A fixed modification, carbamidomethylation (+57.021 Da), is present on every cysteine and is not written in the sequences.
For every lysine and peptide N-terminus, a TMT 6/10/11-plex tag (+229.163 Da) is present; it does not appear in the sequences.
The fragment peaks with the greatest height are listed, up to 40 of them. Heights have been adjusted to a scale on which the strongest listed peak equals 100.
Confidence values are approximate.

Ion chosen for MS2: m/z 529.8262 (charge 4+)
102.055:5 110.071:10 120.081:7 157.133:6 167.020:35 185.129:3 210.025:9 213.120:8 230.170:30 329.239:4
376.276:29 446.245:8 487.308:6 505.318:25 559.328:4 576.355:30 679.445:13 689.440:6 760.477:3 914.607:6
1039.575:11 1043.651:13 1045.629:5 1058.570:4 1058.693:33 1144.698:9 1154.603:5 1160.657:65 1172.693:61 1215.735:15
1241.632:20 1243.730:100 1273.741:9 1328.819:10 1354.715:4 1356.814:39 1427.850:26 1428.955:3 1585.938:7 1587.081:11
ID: VVKEEEAIALAEK, secure
Formula: C87[13C]12H169N18[15N]3O28
Protein: Ras-related protein Rab-27A (RAB27A, P51159)
Taxon: Homo sapiens
Stretches of unproven order: V2-E4
Annotation: 102.055 -> imm. E, 157.133 -> internal AI-CO, 185.129 -> internal AI, 230.170 -> whole tag, 329.239 -> b1, 376.276 -> y1, 487.308 -> y2-H2O, 505.318 -> y2, 559.328 -> y3-NH3, 576.355 -> y3, 689.440 -> y4, 760.477 -> y5, 914.607 -> b4, 1043.651 -> b5, 1144.698 -> a6, 1172.693 -> b6, 1215.735 -> a7, 1243.730 -> b7, 1328.819 -> a8, 1356.814 -> b8, 1427.850 -> b9

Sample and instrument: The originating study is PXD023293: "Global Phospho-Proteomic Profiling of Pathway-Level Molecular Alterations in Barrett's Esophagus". The sample originates from Homo sapiens. Sample conditions: material: esophageal biopsy; multiplexed: Barrett's esophagus, paired adjacent normal and non-Barrett's control biopsies. The protein sample was treated with trypsin for digestion. Mass spectrometer used: Q Exactive HF-X. Peaks come from MaxQuant's processed lists, in which most multiply charged fragments are given as 1+.